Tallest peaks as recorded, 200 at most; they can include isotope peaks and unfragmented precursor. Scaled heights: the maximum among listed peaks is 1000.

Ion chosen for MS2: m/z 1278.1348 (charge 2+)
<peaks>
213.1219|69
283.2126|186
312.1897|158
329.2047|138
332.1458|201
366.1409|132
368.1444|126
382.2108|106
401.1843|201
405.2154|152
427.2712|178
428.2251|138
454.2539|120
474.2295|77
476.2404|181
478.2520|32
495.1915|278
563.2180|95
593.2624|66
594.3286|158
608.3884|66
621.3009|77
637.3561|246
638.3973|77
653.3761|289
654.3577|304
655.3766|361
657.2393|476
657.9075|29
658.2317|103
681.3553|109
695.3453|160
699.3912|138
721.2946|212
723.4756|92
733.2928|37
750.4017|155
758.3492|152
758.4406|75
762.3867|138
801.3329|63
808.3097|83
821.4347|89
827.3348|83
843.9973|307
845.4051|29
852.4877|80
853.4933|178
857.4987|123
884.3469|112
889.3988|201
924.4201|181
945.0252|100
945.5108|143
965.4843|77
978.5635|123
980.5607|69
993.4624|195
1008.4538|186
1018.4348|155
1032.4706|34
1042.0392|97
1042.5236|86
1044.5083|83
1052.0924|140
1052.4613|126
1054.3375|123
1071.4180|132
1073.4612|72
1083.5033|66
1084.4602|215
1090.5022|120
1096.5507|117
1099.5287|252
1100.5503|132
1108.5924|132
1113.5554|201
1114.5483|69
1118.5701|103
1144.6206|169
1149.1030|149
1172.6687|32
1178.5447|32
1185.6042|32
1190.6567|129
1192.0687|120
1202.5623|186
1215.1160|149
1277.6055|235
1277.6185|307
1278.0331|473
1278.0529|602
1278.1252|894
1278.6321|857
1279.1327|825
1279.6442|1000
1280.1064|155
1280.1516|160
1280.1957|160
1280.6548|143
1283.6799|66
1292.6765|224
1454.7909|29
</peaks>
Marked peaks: y4+ 476.24 | b6+ 721.29 | b8+ 889.40 | y12+ 1042.52 | y13-NH3+ 1096.55 | y13+ 1113.56 | y26++ 1149.10 | y15+ 1283.68
Possible sequences:
* EEYGIEPAAAAVAVAAGPAAGAAAAEEK: 90%
Modified residues: none | Elemental formula: C111H175N29O40 | Intensity explained: 7% | Protein: Large ribosomal subunit protein bL12 (rplL, A0A076IUH2) | Residues: 28-55 | Taxon: Phocaeicola dorei | Measured neutral mass: 2554.255 Da | Order taken from the database: Y3-E6, P7-A8, A9-A13, V14-A15, G17-A24, A25-K28

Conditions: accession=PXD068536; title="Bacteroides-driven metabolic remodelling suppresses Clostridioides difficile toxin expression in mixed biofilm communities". The sample analysed here came from Phocaeicola dorei CL02T00C15. The study asks how Bacteroides species change Clostridioides difficile toxin expression in mixed biofilms. Proteomics compares Phocaeicola (Bacteroides) dorei biofilms grown alone with biofilms co-cultured with C. difficile, three biological replicates each. Sample details: strain: CL02T00C15; medium: SAB+ broth. Proteolysis was carried out with trypsin. Measured on timsTOF Pro.